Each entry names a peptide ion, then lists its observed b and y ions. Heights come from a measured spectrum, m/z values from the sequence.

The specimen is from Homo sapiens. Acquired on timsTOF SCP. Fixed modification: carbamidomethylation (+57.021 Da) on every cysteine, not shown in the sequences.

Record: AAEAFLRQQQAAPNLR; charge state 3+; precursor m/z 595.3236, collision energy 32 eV
> m=721.405 h=100 [y12++]
> m=756.923 h=82 [y13++]
> m=603.314 h=75 [b6]
> m=572.299 h=62 [b10++]
> m=821.445 h=60 [y14++]
> m=647.871 h=59 [y11++]
> m=641.373 h=50 [y6]
> m=591.329 h=46 [y10++]
> m=385.219 h=45 [y7++]
> m=402.246 h=45 [y3]
> m=250.153 h=45 [y4++]
> m=856.963 h=43 [y15++]
> m=570.336 h=42 [y5]
> m=769.432 h=42 [y7]
> m=499.299 h=41 [y4]
> m=343.161 h=38 [b4]
> m=272.124 h=38 [b3]
> m=897.490 h=28 [y8]
> m=490.230 h=23 [b5]
> m=1025.549 h=16 [y9]
> m=1015.532 h=4 [b9]

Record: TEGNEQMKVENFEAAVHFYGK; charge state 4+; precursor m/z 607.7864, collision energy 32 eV
> m=326.166 h=100 [y5++]
> m=584.793 h=98 [y10++]
> m=511.259 h=92 [y9++]
> m=411.219 h=71 [y7++]
> m=819.917 h=68 [y14++]
> m=630.780 h=65 [b11++]
> m=375.700 h=65 [y6++]
> m=509.237 h=65 [b9++]
> m=885.438 h=64 [y15++]
> m=531.205 h=63 [b5]
> m=949.467 h=63 [y16++]
> m=651.325 h=61 [y5]
> m=750.393 h=60 [y6]
> m=514.266 h=58 [y4]
> m=755.870 h=57 [y13++]
> m=367.198 h=53 [y3]
> m=704.314 h=53 [b12++]
> m=790.304 h=47 [b7]
> m=641.814 h=46 [y11++]
> m=892.468 h=46 [y8]
> m=446.737 h=45 [y8++]
> m=821.430 h=45 [y7]
> m=1017.467 h=39 [b9]
> m=288.119 h=37 [b3]
> m=1021.510 h=24 [y9]
> m=1168.579 h=22 [y10]
> m=706.336 h=15 [y12++]
> m=889.407 h=15 [b16++]

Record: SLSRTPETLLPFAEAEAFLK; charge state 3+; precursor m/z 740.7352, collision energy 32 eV
> m=561.795 h=100 [y10++]
> m=436.727 h=64 [b8++]
> m=771.400 h=56 [b7]
> m=549.811 h=55 [b10++]
> m=1025.530 h=51 [y9]
> m=872.447 h=49 [b8]
> m=598.338 h=48 [b11++]
> m=607.345 h=45 [y5]
> m=493.269 h=44 [b9++]
> m=478.302 h=44 [y4]
> m=878.462 h=44 [y8]
> m=985.531 h=41 [b9]
> m=618.337 h=39 [y11++]
> m=1122.583 h=34 [y10]
> m=807.430 h=34 [b15++]
> m=707.390 h=33 [b13++]
> m=807.425 h=30 [y7]
> m=678.382 h=29 [y6]
> m=1098.615 h=24 [b10]
> m=407.265 h=23 [y3]
> m=1235.667 h=17 [y11]

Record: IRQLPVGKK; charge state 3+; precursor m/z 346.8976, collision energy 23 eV
> m=431.298 h=100 [y4]
> m=264.679 h=87 [y5++]
> m=398.251 h=84 [b3]
> m=511.335 h=84 [b4]
> m=270.192 h=78 [b2]
> m=463.301 h=75 [y8++]
> m=275.208 h=62 [y2]
> m=332.229 h=53 [y3]
> m=528.350 h=48 [y5]
> m=608.388 h=36 [b5]

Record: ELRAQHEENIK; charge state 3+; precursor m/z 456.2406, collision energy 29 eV
> m=484.743 h=100 [y8++]
> m=554.263 h=70 [b9++]
> m=497.241 h=68 [b8++]
> m=598.331 h=64 [b5]
> m=735.390 h=54 [b6]
> m=470.272 h=45 [b4]
> m=562.794 h=44 [y9++]
> m=385.196 h=43 [y6++]
> m=632.325 h=35 [y5]
> m=619.336 h=34 [y10++]
> m=399.235 h=23 [b3]
> m=769.384 h=14 [y6]

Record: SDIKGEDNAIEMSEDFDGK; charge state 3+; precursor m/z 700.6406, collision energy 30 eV
> m=652.295 h=100 [b12++]
> m=466.230 h=88 [y4]
> m=581.257 h=72 [y5]
> m=586.775 h=67 [b11++]
> m=797.331 h=62 [y7]
> m=695.811 h=60 [b13++]
> m=930.416 h=60 [b9]
> m=465.712 h=58 [b9++]
> m=710.299 h=56 [y6]
> m=529.211 h=55 [y9++]
> m=928.372 h=36 [y8]
> m=1057.414 h=28 [y9]
> m=522.254 h=8 [b10++]

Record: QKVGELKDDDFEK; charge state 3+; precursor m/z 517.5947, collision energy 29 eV
> m=647.812 h=100 [y11++]
> m=768.305 h=93 [y6]
> m=598.278 h=70 [y10++]
> m=538.251 h=62 [y4]
> m=505.245 h=60 [y8++]
> m=569.767 h=57 [y9++]
> m=448.703 h=55 [y7++]
> m=327.142 h=54 [y5++]
> m=702.836 h=48 [b12++]
> m=507.267 h=39 [b9++]
> m=423.224 h=34 [y3]
> m=276.155 h=32 [y2]
> m=653.278 h=30 [y5]
> m=542.293 h=29 [b5]
> m=896.400 h=28 [y7]
> m=356.229 h=25 [b3]
> m=711.859 h=24 [y12++]
> m=1009.484 h=24 [y8]
> m=655.377 h=24 [b6]
> m=1195.548 h=16 [y10]

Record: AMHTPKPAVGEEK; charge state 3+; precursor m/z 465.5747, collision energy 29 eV
> m=561.288 h=100 [y5]
> m=365.193 h=97 [y7++]
> m=276.155 h=66 [y2]
> m=441.191 h=63 [b4]
> m=632.325 h=56 [y6]
> m=729.378 h=54 [y7]
> m=462.219 h=52 [y4]
> m=596.820 h=52 [y11++]
> m=340.144 h=40 [b3]
> m=1055.573 h=39 [y10]
> m=538.244 h=32 [b5]
> m=405.198 h=25 [y3]
> m=834.429 h=24 [b8]
> m=954.525 h=14 [y9]
> m=857.473 h=6 [y8]

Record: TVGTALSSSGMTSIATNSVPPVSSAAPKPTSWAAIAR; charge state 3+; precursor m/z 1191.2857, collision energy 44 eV
> m=804.410 h=100 [b9]
> m=599.341 h=92 [y11++]
> m=1093.519 h=75 [b12]
> m=1197.674 h=68 [y11]
> m=543.314 h=55 [b6]
> m=861.431 h=53 [b10]
> m=630.346 h=32 [b7]
> m=757.410 h=30 [y15++]
> m=992.472 h=27 [b11]
> m=430.230 h=26 [b5]
> m=903.997 h=23 [y18++]
> m=717.378 h=18 [b8]
> m=1364.673 h=18 [b15]
> m=1290.693 h=15 [y26++]

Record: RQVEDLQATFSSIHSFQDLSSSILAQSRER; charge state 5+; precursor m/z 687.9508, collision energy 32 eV
> m=435.227 h=100 [b7++]
> m=795.416 h=80 [y14++]
> m=673.873 h=66 [y12++]
> m=628.305 h=64 [b5]
> m=912.466 h=64 [y16++]
> m=869.448 h=60 [b7]
> m=940.485 h=60 [b8]
> m=731.386 h=58 [y13++]
> m=384.235 h=57 [b3]
> m=746.390 h=49 [y6]
> m=741.389 h=37 [b6]
> m=513.278 h=13 [b4]

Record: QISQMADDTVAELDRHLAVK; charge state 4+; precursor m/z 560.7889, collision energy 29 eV
> m=826.934 h=100 [y15++]
> m=430.302 h=88 [y4]
> m=733.902 h=84 [y13++]
> m=457.241 h=82 [b4]
> m=317.218 h=80 [y3]
> m=625.864 h=76 [y11++]
> m=419.748 h=68 [y7++]
> m=567.361 h=68 [y5]
> m=476.290 h=63 [y8++]
> m=540.812 h=60 [y9++]
> m=892.454 h=55 [y16++]
> m=329.182 h=55 [b3]
> m=676.388 h=53 [y12++]
> m=576.330 h=50 [y10++]
> m=723.462 h=49 [y6]
> m=791.415 h=47 [y14++]
> m=774.345 h=44 [b7]
> m=889.372 h=40 [b8]
> m=242.150 h=39 [b2]
> m=1080.616 h=37 [y9]
> m=588.281 h=20 [b5]

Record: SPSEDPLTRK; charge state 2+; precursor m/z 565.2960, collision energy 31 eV
> m=614.398 h=100 [y5]
> m=516.194 h=51 [b5]
> m=272.124 h=43 [b3]
> m=404.262 h=42 [y3]
> m=827.378 h=39 [b8]
> m=729.425 h=38 [y6]
> m=945.500 h=33 [y8]
> m=401.167 h=32 [b4]
> m=517.346 h=31 [y4]
> m=858.468 h=29 [y7]
> m=726.330 h=24 [b7]
> m=613.246 h=16 [b6]

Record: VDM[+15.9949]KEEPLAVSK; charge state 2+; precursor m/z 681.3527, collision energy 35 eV
> m=234.145 h=100 [y2]
> m=748.318 h=91 [b6]
> m=490.233 h=80 [b4]
> m=614.387 h=72 [y6]
> m=333.213 h=49 [y3]
> m=743.430 h=49 [y7]
> m=958.455 h=44 [b8]
> m=404.250 h=44 [y4]
> m=362.138 h=41 [b3]
> m=1000.567 h=38 [y9]
> m=872.472 h=32 [y8]
> m=1029.492 h=20 [b9]
> m=619.276 h=13 [b5]

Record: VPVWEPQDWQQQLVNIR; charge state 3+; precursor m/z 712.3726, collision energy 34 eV
> m=611.319 h=100 [b5]
> m=836.430 h=87 [b7]
> m=870.516 h=85 [y7]
> m=614.398 h=73 [y5]
> m=501.314 h=61 [y4]
> m=402.246 h=57 [y3]
> m=708.372 h=56 [b6]
> m=742.457 h=56 [y6]